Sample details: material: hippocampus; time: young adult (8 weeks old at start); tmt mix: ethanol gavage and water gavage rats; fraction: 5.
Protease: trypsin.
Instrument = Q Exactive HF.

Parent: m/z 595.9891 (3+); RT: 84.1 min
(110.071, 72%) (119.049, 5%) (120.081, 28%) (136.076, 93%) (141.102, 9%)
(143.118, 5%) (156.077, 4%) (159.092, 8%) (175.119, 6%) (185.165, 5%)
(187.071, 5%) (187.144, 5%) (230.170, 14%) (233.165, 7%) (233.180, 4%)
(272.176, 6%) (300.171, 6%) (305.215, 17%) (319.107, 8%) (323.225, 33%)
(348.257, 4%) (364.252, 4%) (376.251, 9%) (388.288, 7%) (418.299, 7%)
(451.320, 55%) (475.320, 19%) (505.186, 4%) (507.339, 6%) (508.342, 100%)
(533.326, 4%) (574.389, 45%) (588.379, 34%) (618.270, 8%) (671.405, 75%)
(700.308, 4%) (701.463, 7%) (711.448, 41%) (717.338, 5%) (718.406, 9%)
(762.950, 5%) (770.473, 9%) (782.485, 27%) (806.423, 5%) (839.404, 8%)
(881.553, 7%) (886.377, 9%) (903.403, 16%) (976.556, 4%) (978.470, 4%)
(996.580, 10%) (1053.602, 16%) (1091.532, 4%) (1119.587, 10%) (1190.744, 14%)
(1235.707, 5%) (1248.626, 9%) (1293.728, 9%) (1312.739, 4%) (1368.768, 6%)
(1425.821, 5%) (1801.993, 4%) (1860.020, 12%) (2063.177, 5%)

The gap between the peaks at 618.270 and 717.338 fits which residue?
The step is 99.068; valine (V) has residue mass 99.068 and matches it.

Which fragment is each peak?
136.08	imm(Y)
159.09	imm(W)
272.18	a2
300.17	b2
305.22	tag ion
319.11	int(NGM(+15.99))
451.32	y1
505.19	int(WNGM(+15.99))
508.34	y2
618.27	b5
671.41	y3
700.31	b6-NH3
717.34	b6
770.47	y4
839.40	b8-CH4SO
886.38	b8-NH3
903.40	b8

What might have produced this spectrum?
{"IWNGM(+15.99)VGELVYGK(+304.21)": "secure, 98%"}

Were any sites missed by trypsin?
Missed sites: 0.